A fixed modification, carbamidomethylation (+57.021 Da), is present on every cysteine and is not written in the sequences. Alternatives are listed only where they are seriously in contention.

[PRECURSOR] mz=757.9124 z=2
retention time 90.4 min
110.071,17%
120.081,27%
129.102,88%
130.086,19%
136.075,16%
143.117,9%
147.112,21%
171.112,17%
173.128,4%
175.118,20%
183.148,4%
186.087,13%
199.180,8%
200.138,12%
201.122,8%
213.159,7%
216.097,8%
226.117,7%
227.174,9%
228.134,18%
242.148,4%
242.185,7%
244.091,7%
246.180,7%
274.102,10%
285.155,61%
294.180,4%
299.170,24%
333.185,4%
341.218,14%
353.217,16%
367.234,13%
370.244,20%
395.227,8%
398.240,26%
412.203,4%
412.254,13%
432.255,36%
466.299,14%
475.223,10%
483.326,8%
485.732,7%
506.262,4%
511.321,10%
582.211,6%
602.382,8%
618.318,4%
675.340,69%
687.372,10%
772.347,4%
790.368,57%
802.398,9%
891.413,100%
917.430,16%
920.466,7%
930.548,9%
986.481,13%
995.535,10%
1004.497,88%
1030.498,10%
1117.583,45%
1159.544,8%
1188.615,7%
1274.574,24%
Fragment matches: 175.12 y1 | 333.19 y3 | 432.26 y4 | 618.32 y6 | 675.34 y7 | 790.37 y8 | 891.41 y9 | 1004.50 y10 | 1117.58 y11 | 171.11 b2 | 285.16 b3 | 398.24 b4 | 511.32 b5 | 986.48 y10-18 | 143.12 a2 | 370.24 a4 | 483.33 a5 | 186.09 int AN | 199.18 int LL-28 | 200.14 int NL-28 | 227.17 int LL | 228.13 int NL | 244.09 int N[+0.9840]GA | 274.10 int TN[+0.9840]G | 299.17 int ANL | 341.22 int NLL | 412.25 int ANLL
Possible sequences:
* VANLLLTN[+0.9840]GADVSAR	99%
Mods: deamidation on N8 | Molecular formula: C64H111N19O23 | Theoretical neutral mass: 1513.8100 Da | Error: +0.1 ppm | Share of listed intensity explained: 61% | Bond coverage: 11 of 14 | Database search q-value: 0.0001 | Protein's organism: Mytilus edulis | Order not fixed by the main ion series: V1-A2, A10-D11, S13-A14

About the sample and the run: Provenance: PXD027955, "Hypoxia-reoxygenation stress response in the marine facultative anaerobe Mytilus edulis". The sample was prepared from Mytilus edulis. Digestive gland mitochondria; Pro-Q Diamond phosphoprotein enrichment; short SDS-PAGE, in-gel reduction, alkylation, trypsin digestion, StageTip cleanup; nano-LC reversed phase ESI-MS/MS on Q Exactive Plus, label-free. Experimental condition: material: digestive gland mitochondria; extract: phosphoprotein enrichment; treatment: normoxic control. The sample was digested using trypsin.